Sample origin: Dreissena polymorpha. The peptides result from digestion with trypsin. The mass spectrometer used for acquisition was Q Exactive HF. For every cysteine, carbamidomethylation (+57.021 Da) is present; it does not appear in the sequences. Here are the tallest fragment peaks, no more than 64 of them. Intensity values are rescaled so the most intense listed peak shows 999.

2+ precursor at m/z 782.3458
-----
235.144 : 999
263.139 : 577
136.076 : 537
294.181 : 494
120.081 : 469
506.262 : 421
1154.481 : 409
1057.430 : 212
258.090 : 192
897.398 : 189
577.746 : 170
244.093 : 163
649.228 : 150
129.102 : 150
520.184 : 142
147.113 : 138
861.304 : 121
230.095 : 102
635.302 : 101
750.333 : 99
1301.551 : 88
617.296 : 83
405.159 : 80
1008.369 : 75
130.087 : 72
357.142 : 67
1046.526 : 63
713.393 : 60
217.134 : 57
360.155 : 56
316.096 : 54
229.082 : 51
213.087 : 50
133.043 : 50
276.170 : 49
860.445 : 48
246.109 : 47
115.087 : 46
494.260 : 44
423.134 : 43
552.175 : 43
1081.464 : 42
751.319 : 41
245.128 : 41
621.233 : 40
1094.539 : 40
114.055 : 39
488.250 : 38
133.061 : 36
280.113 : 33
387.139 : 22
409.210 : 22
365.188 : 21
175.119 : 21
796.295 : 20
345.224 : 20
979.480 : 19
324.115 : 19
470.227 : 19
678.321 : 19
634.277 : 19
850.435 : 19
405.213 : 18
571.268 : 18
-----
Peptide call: YVFPCFDEPDFK
Est. probability: 99%
Not ruled out: none in contention
Modifications: only the fixed ones
Molecular formula: C75H98N14O21S
Calculated monoisotopic mass: 1562.6752 Da
Precursor error: +1.2 ppm
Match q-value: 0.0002
Protein: Aminopeptidase (DPMN_193970, A0A9D3Y1E4)
Neutral mass: 1562.677 Da
Peak assignments:
235.144,a2
263.139,b2
136.076,imm. Y
294.181,y2
120.081,imm. F
506.262,y4
1154.481,y9
1057.430,y8
258.090,int(PC)
897.398,y7
577.746,y9^2
649.228,int(PCFDE)
129.102,y1-H2O
520.184,int(PCFD)
147.113,y1
230.095,int(PC-CO)
635.302,y5
750.333,y6
1301.551,y10
617.296,y5-H2O
405.159,int(FPC)
130.087,y1-NH3
360.155,int(PDF)
213.087,int(PD)
133.043,imm. C(cam)
276.170,y2-H2O
423.134,int(CFD)
552.175,int(CFDE)
245.128,b2-H2O
488.250,y4-H2O
409.210,y3